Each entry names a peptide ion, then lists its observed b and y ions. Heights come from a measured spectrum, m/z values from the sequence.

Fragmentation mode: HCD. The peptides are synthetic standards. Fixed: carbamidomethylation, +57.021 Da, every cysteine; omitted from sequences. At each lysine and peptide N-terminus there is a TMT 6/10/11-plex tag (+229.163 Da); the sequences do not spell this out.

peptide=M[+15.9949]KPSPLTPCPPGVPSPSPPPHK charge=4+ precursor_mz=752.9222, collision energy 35
257.171 ... 14 y2++
305.697 ... 28 y3++
354.224 ... 56 y4++
376.276 ... 23 y1
402.750 ... 100 y5++
459.778 ... 5 b4++
494.793 ... 12 y7++
508.291 ... 5 y13+++
513.335 ... 14 y2
538.309 ... 5 y8++
564.846 ... 14 b6++
586.835 ... 16 y9++
610.387 ... 47 y3
615.370 ... 49 b7++
707.440 ... 49 y4
713.406 ... 5 y12++
734.464 ... 5 b2
743.912 ... 60 b9++
761.933 ... 19 y13++
792.438 ... 2 b10++
804.493 ... 47 y5
869.475 ... 21 b12++
891.525 ... 9 y6
918.548 ... 5 b4
919.009 ... 16 b13++
988.578 ... 12 y7
1075.610 ... 5 y8
1128.685 ... 7 b6
1172.662 ... 21 y9
1229.733 ... 26 b7
1425.805 ... 2 y12
1486.816 ... 12 b9

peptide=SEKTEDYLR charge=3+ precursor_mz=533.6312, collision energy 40
175.119 ... 57 y1
288.203 ... 3 y2
317.202 ... 5 b1
402.255 ... 5 b3++
446.245 ... 6 b2
451.266 ... 44 y3
452.779 ... 5 b4++
517.300 ... 8 b5++
566.293 ... 8 y4
574.814 ... 100 b6++
577.324 ... 13 y7++
641.846 ... 2 y8++
656.345 ... 17 b7++
712.887 ... 10 b8++
796.384 ... 4 y6
1148.620 ... 1 b6

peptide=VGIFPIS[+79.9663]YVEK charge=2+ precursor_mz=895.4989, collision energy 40
329.239 ... 36 b1
376.276 ... 74 y1
386.260 ... 79 b2
499.344 ... 100 b3
505.318 ... 39 y2
604.387 ... 19 y3
646.413 ... 64 b4
743.465 ... 7 b5
767.450 ... 12 y4
856.549 ... 7 b6

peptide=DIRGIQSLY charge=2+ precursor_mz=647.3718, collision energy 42
182.081 ... 22 y1
295.165 ... 8 y2
336.206 ... 15 b4++
345.197 ... 47 b1
392.748 ... 4 b5++
456.777 ... 29 b6++
458.281 ... 19 b2
500.293 ... 19 b7++
556.835 ... 5 b8++
614.382 ... 5 b3
671.404 ... 5 b4
784.488 ... 12 b5
836.462 ... 5 y7
912.546 ... 7 b6
949.547 ... 100 y8
999.578 ... 7 b7

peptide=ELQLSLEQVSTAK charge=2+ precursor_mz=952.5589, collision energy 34
359.213 ... 74 b1
376.276 ... 94 y1
447.313 ... 35 y2
472.297 ... 68 b2
548.361 ... 40 y3
600.355 ... 100 b3
635.393 ... 91 y4
713.440 ... 73 b4
734.461 ... 29 y5
800.472 ... 45 b5
862.520 ... 47 y6
913.556 ... 30 b6
991.562 ... 39 y7
1042.598 ... 50 b7
1104.646 ... 24 y8
1170.657 ... 44 b8
1191.678 ... 65 y9
1269.725 ... 30 b9
1304.762 ... 40 y10
1356.757 ... 13 b10
1432.821 ... 22 y11
1545.905 ... 26 y12